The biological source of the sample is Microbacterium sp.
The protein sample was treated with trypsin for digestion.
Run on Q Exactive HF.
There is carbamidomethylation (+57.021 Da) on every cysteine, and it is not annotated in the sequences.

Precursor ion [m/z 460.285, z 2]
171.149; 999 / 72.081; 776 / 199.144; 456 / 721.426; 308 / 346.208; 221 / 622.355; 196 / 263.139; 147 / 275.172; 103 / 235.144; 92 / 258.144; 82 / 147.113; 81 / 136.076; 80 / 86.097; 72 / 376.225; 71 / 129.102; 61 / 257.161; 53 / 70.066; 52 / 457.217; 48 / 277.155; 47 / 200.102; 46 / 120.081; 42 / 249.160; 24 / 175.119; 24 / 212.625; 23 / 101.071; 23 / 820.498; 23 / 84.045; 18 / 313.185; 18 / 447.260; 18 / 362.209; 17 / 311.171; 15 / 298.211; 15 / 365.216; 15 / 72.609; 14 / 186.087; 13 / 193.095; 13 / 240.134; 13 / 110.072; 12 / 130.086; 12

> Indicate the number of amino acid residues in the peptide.
8 residues.

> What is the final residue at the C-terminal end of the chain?
That is lysine (K).

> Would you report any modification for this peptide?
None.

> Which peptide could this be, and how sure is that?
- VVVYIAQK (0.99)

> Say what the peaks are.
72.081: Imm-V
84.045: Imm-Q-NH3
86.097: Imm-L/I
101.071: Imm-Q
129.102: y1-H2O
130.086: y1-NH3
136.076: Imm-Y
147.113: y1
171.149: a2
199.144: b2
200.102: int. AQ
235.144: int. VY-CO
249.160: int. YI-CO
257.161: y2-H2O
258.144: y2-NH3
263.139: int. VY
275.172: y2
277.155: int. YI
298.211: b3
313.185: int. IAQ
346.208: y3
362.209: int. VVY
376.225: int. VYI
447.260: int. VYIA
622.355: y5
721.426: y6
820.498: y7

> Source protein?
DNA-directed RNA polymerase subunit beta (rpoB, A0A2T7WJE0, Microbacterium testaceum), residues 860 to 867 (not unique: other genes encoding it, 2).

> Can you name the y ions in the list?
y1, y2, y3, y5, y6 and y7.

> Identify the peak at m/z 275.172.
The ion y2 gives the peak at m/z 275.172; it corresponds to the last 2 residues (QK), charge 1+.